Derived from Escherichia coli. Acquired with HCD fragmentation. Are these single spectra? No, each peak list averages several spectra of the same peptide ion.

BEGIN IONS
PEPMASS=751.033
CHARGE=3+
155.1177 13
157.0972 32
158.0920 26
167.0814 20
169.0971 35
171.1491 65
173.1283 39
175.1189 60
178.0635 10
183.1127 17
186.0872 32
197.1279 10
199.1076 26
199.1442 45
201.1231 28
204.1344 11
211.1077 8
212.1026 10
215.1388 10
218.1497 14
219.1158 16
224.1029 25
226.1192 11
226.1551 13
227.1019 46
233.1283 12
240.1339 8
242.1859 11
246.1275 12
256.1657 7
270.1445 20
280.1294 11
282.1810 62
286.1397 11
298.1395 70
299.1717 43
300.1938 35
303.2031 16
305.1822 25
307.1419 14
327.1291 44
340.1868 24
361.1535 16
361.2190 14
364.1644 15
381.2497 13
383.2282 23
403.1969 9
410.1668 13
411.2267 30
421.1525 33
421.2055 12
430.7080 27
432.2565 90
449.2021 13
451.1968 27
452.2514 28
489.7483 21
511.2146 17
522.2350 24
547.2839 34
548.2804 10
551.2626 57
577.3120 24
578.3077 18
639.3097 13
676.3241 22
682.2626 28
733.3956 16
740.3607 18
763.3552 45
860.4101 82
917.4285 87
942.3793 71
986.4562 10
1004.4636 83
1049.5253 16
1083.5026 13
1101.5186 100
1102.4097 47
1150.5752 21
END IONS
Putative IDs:
1. APEIKPSPGGDTPSGPSEDASVR | almost certain, 99%
Modified residues: none; Elemental formula: C94H151N27O37; Calculated mass: 2250.0764 Da; Intensity explained: 52%; Backbone bonds with an ion: 14 of 22; Residues whose order the peaks leave open: A1-P2, K5-D11, S21-V22
Labelled peaks: y(1)-NH3 (158.0920), b(2) (169.0971), y(1) (175.1189), TP internal (199.1076), PGG internal (212.1026), KP internal (226.1551), PE internal (227.1019), IK internal (242.1859), a(3) (270.1445), b(3)-H2O (280.1294), TPS internal (286.1397), b(3) (298.1395), PGGD internal (327.1291), PEI internal (340.1868), y(3) (361.2190), a(4) (383.2282), b(4) (411.2267), y(8)++ (430.7080), y(4) (432.2565), PSPGGD internal (511.2146), y(5) (547.2839), y(5) isotope (548.2804), y(11)++ (551.2626), y(6) (676.3241), y(7) (763.3552), y(8) (860.4101), y(9) (917.4285), y(10)-H2O (986.4562), y(10) (1004.4636), b(11) (1049.5253), y(11)-H2O (1083.5026), y(11) (1101.5186), b(12) (1150.5752)